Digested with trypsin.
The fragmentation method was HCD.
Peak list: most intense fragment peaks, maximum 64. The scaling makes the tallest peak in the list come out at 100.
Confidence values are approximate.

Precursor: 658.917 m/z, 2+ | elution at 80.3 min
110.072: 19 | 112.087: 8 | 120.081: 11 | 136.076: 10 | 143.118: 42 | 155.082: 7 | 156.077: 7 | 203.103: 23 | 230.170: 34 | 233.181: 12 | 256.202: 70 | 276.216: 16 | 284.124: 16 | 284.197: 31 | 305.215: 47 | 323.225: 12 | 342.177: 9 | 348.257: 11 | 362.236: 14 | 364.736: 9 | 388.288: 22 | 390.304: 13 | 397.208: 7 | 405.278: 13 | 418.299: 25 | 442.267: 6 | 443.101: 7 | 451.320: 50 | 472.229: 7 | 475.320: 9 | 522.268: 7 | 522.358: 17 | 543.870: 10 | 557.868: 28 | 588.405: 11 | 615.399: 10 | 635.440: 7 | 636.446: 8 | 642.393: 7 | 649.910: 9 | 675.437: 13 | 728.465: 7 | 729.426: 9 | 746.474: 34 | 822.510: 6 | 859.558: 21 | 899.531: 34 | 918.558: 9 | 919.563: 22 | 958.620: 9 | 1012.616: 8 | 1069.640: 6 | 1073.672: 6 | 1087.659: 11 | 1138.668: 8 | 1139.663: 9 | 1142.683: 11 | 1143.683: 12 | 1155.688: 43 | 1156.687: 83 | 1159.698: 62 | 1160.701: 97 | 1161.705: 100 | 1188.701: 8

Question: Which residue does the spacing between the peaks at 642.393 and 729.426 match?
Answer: Gap of 87.033 observed, consistent with residue mass 87.032 for serine (S).

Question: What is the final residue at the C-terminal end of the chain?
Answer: S, serine.

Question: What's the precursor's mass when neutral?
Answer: (m/z − 1.00728) × 2 = 1315.819 Da.

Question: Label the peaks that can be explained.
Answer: 305.215 is intact tag; 746.474 is b5; 899.531 is y9; 557.868 is b8²⁺; 418.299 is b1; 203.103 is y2; 859.558 is b6; 390.304 is a1; 675.437 is b4; 588.405 is b3; 649.910 is p-H2O²⁺; 475.320 is b2; 958.620 is b7; 342.177 is y3-NH3; 729.426 is y7; 112.087 is Imm-R-NH3; 728.465 is b5-H2O; 642.393 is y6

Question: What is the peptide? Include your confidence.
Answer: (+304.21)-LGLSAIVRPS
P(correct): 99%
Other possibilities: n/a

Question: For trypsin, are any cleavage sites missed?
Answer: No missed cleavages.

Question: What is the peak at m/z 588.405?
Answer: Ion: b3. m/z: 588.405. Corresponds to the first 3 residues (LGL), charge 1+.

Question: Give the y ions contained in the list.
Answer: y2, y6, y7 and y9.